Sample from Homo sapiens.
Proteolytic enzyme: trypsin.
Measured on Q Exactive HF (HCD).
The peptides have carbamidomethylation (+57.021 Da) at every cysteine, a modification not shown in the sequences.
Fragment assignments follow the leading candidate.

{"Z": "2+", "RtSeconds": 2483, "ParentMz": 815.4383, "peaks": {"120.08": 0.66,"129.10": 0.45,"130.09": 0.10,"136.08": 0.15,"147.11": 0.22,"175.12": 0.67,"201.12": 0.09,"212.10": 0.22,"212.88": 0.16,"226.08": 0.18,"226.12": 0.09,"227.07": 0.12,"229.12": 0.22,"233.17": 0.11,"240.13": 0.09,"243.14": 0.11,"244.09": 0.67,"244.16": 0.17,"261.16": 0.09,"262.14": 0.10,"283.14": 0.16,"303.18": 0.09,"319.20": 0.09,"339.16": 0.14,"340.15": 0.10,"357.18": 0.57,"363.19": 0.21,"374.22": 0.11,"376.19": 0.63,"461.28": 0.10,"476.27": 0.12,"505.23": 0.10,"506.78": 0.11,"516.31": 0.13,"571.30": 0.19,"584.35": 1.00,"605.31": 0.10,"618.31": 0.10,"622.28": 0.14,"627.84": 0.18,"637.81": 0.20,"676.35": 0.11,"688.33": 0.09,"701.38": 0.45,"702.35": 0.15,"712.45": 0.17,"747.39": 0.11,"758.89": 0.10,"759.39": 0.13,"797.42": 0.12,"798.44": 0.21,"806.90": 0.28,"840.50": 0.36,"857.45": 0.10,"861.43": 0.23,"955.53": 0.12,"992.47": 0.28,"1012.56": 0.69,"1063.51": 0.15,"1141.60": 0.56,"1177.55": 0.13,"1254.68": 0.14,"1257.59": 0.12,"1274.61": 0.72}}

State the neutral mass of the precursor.
In daltons, 1628.862, from (m/z − 1.00728) × 2.

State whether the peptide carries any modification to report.
No.

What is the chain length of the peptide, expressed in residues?
It has 14 residues.

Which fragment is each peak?
175.12 [y1 +R], 303.18 [y2 +Q], 374.22 [y3 +A], 584.35 [y5 +PL], 712.45 [y6 +K], 840.50 [y7 +Q], 955.53 [y8 +D], 1012.56 [y9 +G], 506.78 [y9²⁺], 1141.60 [y10 +E], 571.30 [y10²⁺], 1254.68 [y11 +L], 627.84 [y11²⁺], 701.38 [y12²⁺ +F], 758.89 [y13²⁺ +D], 229.12 [b2 +LD], 376.19 [b3 +F], 618.31 [b5 +LE], 201.12 [a2], 233.17 [int. FL-CO], 243.14 [int. LE], 261.16 [int. FL], 505.23 [int. DFLE], 120.08 [imm. F], 759.39 [y13²⁺ 13C]

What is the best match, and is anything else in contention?
LDFLEGDQKPLAQR [99%]
Probably co-isolated: QDLPNAMNAAEITDK/2 at m/z 815.90, with 147.11 [y1], 244.09 [b2], 262.14 [y2], 357.18 [b3], 363.19 [y3], 476.27 [y4], 605.31 [y5], 676.35 [y6], 747.39 [y7], 861.43 [y8], 992.47 [y9], 1063.51 [y10], 1177.55 [y11], 1274.61 [y12]